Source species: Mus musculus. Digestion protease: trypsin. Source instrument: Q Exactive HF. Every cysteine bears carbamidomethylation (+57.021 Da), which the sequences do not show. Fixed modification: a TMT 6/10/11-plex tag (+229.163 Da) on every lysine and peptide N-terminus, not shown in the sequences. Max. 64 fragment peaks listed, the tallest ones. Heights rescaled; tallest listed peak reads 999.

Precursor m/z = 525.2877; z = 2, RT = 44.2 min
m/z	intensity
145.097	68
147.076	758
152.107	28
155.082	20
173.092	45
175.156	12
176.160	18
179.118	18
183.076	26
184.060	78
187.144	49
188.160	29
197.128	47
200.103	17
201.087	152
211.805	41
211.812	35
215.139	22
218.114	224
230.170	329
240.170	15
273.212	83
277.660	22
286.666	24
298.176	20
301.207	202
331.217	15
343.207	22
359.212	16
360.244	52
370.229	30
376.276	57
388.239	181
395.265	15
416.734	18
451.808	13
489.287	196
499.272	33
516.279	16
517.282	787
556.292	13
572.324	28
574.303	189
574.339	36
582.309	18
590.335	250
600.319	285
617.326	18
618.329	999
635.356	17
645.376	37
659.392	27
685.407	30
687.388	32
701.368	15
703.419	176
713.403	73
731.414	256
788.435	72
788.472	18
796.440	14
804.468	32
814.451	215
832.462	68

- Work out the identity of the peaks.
  147.08	y1+ +Q
218.11	y2+ +A
301.21	b1+ +A
388.24	b2+ +S
517.28	b3+ +E
618.33	b4+ +T
731.41	b5+ +L
832.46	b6+ +T
200.10	y2-H2O+
201.09	y2-NH3+
370.23	b2-H2O+
499.27	b3-H2O+
600.32	b4-H2O+
713.40	b5-H2O+
814.45	b6-H2O+
273.21	a1+
360.24	a2+
489.29	a3+
590.34	a4+
703.42	a5+
804.47	a6+
516.28	precursor-H2O++
145.10	internal-TA-CO
155.08	internal-TA-H2O
173.09	internal-TA
187.14	internal-TL-CO
197.13	internal-TL-H2O
215.14	internal-TL
230.17	tag ion

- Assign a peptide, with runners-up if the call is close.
  ASETLTAQ
Match probability: 99%

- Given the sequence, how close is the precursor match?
  Using the theoretical m/z of 525.2874, one obtains an error of +0.5 ppm.

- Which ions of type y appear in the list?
  y1 and y2.